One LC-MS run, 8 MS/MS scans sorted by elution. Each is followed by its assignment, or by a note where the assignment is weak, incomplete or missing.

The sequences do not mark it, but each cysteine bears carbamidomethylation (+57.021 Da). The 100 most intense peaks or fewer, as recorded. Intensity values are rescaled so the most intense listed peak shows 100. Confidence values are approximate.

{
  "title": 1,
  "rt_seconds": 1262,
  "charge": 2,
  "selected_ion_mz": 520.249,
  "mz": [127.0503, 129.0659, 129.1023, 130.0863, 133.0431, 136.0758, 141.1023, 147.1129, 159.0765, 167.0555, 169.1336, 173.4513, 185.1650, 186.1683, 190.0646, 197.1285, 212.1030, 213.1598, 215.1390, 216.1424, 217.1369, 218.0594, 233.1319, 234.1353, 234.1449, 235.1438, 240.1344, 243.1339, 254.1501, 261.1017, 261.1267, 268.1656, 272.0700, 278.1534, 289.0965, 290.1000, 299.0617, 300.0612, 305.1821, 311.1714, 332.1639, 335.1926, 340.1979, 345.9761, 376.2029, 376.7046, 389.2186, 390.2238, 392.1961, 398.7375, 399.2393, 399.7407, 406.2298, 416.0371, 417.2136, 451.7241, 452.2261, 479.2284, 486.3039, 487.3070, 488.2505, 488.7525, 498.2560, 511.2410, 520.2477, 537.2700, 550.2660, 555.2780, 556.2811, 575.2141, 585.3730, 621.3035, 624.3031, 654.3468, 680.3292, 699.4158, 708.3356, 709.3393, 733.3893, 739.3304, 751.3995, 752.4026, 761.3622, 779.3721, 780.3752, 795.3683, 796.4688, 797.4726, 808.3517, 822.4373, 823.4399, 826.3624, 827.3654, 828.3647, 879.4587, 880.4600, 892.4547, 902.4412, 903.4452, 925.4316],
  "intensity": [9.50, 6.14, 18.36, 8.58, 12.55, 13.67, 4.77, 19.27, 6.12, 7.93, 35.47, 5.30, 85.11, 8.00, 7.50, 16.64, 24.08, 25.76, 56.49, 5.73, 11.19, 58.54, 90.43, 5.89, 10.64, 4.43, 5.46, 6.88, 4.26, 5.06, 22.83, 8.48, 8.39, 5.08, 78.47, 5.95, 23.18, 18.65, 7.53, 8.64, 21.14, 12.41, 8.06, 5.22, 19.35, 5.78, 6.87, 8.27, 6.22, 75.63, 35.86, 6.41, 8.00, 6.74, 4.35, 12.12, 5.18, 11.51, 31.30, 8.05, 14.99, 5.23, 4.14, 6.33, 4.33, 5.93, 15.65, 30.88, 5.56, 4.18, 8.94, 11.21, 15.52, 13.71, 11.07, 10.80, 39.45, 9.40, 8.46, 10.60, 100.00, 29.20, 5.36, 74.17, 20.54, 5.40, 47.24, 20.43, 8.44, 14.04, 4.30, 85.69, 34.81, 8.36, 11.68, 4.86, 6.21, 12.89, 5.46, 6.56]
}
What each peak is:
- 129.10: y1-H2O
- 130.09: y1-NH3
- 133.04: a1
- 136.08: imm. Y
- 147.11: y1
- 190.06: a2
- 218.06: b2
- 234.14: y2
- 254.15: int. PVG
- 261.10: a3
- 268.17: int. APV
- 289.10: b3
- 290.10: b3 isotope
- 335.19: y3
- 376.20: y7++
- 376.70: y7++ isotope
- 417.21: int. PVGY
- 498.26: y4
- 511.24: parent-H2O++
- 520.25: parent++
- 537.27: y5-H2O
- 555.28: y5
- 556.28: y5 isotope
- 654.35: y6
- 733.39: y7-H2O
- 751.40: y7
- 752.40: y7 isotope
- 822.44: y8
- 823.44: y8 isotope
- 879.46: y9
- 880.46: y9 isotope
Peptide call: CGAPVGYTSK (99%)
Probable second peptide in the scan: EIPNVPNKK (2+, m/z 519.80): b2 243.13, y4 486.30, y5 585.37, y6 699.42, y7 796.47

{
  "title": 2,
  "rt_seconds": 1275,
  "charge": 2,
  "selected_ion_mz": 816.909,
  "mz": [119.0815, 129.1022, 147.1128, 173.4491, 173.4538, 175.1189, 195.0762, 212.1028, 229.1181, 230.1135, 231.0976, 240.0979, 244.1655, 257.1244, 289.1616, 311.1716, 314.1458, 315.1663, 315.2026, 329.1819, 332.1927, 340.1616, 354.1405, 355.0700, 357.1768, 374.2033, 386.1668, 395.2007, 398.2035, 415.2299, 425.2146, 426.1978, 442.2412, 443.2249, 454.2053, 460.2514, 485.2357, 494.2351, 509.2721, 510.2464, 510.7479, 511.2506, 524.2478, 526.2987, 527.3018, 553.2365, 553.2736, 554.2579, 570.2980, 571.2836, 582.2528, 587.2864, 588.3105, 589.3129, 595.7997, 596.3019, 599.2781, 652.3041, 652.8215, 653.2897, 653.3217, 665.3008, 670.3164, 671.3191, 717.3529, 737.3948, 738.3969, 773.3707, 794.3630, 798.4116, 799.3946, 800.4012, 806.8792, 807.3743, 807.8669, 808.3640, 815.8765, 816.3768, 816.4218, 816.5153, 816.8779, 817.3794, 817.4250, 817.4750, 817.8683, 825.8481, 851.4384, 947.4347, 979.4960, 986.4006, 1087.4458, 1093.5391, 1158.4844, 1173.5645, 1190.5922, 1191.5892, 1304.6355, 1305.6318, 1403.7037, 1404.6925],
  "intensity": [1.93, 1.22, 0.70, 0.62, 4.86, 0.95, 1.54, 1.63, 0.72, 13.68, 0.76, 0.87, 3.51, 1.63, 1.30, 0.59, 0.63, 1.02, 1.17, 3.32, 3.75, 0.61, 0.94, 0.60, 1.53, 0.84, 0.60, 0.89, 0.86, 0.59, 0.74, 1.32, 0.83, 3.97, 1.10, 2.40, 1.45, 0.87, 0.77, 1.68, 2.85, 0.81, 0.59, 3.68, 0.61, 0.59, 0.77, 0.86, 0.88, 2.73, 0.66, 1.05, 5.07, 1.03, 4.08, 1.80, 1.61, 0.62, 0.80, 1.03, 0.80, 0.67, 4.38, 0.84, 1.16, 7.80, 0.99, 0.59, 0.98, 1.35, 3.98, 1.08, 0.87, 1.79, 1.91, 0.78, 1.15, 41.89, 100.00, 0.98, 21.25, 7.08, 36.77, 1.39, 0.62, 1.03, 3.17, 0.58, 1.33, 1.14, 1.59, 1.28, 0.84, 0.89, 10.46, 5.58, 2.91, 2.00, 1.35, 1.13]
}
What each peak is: -
Peptide call: not identified

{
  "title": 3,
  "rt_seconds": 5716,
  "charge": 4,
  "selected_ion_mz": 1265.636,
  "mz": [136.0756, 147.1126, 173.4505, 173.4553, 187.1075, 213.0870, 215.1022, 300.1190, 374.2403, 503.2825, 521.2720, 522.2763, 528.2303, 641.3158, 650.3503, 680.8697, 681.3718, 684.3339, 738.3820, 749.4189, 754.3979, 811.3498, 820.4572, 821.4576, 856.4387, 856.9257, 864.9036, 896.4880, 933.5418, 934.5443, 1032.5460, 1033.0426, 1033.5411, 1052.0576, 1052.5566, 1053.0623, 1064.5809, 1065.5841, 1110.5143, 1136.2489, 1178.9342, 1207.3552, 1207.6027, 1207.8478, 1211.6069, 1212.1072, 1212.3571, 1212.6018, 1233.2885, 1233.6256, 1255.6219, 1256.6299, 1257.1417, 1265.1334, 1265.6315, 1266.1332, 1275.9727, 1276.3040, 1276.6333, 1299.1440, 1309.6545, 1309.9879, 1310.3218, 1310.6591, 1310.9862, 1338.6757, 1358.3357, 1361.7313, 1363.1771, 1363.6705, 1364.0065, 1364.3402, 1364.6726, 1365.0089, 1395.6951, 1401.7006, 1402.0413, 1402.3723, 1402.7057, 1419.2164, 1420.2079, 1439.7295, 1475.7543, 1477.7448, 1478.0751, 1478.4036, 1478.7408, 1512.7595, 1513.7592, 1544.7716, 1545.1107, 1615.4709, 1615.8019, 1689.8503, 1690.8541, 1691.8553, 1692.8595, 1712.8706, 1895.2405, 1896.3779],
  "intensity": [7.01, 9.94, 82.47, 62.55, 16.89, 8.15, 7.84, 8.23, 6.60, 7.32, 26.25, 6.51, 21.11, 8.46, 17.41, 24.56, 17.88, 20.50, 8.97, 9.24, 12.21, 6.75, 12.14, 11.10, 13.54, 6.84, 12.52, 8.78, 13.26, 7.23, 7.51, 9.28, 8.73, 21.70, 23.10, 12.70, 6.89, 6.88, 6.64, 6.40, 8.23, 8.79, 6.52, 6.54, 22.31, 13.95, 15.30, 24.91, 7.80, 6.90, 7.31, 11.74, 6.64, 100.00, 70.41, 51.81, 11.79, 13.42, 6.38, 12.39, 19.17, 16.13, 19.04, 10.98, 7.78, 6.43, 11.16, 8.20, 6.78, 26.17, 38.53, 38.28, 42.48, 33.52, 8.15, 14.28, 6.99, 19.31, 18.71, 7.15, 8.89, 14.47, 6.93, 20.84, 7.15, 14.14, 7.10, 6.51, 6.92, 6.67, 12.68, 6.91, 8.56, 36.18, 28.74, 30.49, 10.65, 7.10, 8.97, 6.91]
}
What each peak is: -
Peptide call: no reliable match

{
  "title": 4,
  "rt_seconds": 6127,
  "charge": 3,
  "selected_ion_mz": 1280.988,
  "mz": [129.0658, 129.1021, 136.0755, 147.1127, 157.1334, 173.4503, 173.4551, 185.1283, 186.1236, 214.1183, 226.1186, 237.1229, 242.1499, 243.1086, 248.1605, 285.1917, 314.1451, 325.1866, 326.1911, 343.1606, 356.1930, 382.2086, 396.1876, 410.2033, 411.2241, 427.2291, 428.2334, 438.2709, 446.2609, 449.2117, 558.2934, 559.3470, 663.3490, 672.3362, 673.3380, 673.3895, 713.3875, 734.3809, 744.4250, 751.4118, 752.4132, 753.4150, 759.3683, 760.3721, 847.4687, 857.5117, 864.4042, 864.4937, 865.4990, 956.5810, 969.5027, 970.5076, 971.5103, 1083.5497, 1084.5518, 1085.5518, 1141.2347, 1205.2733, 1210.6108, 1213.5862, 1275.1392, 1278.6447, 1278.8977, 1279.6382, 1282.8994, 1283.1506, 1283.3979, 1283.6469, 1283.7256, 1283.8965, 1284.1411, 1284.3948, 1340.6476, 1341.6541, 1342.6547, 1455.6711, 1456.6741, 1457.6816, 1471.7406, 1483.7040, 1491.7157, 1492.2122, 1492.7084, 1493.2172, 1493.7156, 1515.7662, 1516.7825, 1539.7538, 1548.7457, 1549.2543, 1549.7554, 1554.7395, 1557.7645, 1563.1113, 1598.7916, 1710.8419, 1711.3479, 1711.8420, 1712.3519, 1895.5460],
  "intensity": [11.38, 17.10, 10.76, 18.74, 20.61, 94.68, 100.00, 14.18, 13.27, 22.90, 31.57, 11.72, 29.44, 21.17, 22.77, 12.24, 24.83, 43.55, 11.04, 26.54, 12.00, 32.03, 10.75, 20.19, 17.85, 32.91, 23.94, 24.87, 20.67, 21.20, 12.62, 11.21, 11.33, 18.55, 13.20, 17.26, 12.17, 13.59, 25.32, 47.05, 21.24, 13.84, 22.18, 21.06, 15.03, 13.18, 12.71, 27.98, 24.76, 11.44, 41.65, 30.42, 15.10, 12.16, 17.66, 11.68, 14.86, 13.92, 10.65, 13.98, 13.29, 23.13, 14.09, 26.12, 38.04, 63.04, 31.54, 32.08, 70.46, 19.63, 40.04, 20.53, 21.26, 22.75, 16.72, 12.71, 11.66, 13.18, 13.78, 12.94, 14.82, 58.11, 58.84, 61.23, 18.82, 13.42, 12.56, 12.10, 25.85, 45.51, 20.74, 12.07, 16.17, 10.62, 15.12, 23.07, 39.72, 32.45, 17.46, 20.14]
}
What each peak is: -
Peptide call: none found

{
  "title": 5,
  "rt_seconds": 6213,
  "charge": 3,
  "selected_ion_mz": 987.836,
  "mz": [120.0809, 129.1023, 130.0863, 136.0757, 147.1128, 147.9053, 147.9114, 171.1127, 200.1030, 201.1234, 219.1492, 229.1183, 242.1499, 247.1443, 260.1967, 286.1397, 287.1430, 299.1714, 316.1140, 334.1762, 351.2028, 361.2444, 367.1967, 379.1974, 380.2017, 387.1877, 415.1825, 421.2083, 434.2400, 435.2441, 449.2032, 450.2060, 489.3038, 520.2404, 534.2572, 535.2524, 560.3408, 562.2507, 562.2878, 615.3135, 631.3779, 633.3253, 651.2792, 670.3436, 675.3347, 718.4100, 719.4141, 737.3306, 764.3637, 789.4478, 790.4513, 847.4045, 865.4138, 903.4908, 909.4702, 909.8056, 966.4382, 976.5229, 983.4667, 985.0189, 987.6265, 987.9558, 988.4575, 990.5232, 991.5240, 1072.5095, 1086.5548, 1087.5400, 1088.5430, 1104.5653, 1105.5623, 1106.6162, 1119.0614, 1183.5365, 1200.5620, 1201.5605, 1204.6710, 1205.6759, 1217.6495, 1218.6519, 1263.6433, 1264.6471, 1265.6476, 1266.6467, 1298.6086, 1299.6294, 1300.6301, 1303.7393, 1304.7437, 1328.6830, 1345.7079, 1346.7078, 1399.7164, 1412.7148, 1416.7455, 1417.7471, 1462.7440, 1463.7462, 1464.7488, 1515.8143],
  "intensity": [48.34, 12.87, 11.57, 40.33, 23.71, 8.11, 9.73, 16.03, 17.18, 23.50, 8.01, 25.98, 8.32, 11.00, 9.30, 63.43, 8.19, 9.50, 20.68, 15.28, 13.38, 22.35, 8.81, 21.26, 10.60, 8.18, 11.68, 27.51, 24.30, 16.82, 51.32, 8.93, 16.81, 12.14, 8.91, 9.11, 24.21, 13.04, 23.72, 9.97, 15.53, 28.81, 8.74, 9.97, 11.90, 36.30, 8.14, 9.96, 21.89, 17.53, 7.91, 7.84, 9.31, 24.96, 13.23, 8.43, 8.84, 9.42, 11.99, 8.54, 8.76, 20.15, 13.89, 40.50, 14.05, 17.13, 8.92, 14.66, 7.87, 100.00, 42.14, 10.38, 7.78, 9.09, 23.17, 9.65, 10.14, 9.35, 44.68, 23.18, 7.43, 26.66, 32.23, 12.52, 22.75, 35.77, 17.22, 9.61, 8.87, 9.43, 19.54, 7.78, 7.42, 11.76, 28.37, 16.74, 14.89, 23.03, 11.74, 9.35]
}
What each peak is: -
Peptide call: unknown

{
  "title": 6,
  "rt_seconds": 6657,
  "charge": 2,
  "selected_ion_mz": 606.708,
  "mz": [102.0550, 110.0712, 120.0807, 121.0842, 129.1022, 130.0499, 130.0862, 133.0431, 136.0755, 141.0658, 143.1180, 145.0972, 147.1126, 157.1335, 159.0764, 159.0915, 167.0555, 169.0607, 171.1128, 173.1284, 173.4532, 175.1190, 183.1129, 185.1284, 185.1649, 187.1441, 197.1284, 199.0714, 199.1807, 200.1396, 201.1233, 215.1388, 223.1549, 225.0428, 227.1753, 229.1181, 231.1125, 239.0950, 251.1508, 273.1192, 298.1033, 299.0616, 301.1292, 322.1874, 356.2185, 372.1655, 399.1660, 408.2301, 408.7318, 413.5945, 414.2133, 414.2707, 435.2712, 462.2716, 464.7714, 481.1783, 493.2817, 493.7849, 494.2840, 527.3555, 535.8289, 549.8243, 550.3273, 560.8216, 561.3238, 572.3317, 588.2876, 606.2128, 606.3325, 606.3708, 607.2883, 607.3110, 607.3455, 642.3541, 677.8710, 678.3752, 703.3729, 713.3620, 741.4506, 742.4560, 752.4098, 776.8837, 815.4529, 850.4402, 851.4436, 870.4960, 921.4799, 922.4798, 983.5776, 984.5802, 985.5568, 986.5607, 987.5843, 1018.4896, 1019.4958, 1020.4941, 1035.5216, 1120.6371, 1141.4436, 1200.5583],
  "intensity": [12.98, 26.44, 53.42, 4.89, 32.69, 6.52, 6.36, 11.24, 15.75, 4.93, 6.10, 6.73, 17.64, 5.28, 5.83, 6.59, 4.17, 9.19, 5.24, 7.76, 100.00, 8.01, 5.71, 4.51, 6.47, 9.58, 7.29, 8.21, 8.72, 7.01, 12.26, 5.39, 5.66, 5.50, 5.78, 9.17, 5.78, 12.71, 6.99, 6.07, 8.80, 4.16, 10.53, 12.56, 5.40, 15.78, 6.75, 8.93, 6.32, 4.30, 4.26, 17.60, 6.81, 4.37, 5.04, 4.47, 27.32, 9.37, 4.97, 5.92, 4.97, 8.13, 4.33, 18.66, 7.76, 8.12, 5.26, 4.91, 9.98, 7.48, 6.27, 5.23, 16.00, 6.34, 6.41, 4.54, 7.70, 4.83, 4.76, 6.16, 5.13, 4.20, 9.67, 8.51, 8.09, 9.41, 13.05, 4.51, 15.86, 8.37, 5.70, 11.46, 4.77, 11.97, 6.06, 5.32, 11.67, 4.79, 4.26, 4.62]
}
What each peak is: -
Peptide call: unidentified
Some peaks fit a peptide that may have been co-isolated: EGEFAYHIEVDLPGIK (3+, m/z 606.31): y1 147.11, y4 414.27, y5 527.36, y7 741.45, y8 870.50, y9 983.58, y10 1120.64

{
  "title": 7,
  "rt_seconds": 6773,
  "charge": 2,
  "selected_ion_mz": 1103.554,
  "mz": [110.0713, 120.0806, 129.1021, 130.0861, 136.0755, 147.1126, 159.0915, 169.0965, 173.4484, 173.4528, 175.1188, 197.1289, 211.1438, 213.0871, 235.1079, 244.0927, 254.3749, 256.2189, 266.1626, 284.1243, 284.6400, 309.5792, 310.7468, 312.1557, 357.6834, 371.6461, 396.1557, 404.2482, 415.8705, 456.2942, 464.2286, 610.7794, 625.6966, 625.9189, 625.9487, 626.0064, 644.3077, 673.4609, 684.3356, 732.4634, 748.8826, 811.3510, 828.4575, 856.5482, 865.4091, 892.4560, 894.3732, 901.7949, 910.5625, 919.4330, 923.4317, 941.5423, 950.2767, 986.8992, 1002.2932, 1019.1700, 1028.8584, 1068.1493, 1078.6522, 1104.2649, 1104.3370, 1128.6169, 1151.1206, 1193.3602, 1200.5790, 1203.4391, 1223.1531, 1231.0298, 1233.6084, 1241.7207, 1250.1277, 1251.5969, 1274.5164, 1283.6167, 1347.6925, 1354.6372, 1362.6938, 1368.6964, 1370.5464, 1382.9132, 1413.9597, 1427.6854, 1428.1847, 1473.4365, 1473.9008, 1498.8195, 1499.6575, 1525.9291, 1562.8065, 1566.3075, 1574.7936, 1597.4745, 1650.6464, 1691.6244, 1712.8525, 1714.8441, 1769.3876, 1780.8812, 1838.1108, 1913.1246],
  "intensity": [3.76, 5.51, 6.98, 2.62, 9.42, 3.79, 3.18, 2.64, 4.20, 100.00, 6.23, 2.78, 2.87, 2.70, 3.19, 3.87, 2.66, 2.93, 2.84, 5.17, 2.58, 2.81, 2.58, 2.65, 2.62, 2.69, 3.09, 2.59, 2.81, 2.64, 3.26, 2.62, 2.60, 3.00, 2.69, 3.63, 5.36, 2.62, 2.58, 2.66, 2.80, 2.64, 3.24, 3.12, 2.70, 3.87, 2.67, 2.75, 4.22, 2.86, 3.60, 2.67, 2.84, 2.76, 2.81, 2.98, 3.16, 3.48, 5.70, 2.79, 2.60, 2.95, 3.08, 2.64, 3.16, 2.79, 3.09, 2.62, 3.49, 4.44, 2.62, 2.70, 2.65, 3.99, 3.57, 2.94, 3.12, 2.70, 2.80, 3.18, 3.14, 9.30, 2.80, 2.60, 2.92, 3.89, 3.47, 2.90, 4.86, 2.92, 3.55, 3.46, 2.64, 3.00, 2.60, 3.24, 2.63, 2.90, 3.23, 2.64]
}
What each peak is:
- 175.12: y1
- 244.09: b3
- 464.23: y4
- 644.31: b7
- 828.46: y8-CH4SO
- 892.46: y8
- 941.54: y9-CH4SO
- 1362.69: y12
- 1498.82: y14-CH4SO
- 1562.81: y14
Peptide call: GADMLGVSLDELITDVIAAM(+15.99)R (35%); else none of these (65%)

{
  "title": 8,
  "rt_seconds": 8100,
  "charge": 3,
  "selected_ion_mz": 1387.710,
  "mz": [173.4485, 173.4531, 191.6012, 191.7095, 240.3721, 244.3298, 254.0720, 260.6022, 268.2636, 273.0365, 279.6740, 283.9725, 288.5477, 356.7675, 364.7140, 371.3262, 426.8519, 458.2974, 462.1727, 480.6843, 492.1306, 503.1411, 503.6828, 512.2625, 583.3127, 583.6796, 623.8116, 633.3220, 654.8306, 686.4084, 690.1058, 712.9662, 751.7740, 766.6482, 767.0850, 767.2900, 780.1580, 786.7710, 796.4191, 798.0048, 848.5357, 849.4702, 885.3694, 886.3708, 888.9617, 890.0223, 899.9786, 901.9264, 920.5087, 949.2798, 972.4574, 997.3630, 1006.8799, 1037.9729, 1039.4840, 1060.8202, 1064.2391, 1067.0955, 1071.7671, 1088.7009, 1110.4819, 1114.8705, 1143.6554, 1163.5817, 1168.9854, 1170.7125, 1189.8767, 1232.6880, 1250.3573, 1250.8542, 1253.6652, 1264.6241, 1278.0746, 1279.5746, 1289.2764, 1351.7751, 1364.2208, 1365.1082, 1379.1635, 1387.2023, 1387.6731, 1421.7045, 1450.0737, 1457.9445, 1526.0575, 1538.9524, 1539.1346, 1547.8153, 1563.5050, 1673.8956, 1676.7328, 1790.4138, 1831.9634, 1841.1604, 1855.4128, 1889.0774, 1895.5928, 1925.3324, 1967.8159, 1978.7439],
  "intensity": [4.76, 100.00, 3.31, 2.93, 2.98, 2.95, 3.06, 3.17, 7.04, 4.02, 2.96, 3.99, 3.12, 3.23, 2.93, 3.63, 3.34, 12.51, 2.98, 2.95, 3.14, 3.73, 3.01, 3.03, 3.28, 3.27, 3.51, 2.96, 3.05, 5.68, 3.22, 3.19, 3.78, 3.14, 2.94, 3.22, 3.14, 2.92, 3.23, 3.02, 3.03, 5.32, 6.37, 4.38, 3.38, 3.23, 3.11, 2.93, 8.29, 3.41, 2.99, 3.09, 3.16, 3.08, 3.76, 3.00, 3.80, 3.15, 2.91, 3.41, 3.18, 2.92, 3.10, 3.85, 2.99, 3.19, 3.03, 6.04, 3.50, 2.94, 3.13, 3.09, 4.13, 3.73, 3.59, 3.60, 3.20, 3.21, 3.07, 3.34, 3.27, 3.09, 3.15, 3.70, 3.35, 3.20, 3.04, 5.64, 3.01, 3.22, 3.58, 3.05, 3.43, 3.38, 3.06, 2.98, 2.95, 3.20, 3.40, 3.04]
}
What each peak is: -
Peptide call: unknown

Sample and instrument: Organisms in this study: Sulfurospirillum multivorans and Sulfurospirillum cavolei NBRC 109482. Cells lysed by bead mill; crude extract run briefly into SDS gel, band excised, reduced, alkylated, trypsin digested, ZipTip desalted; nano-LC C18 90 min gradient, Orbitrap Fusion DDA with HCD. Sample details: material: cells; extract: crude extract, short SDS gel cleanup. Enzyme used for proteolysis: trypsin. Mass spectrometer Orbitrap Fusion, fragmentation HCD.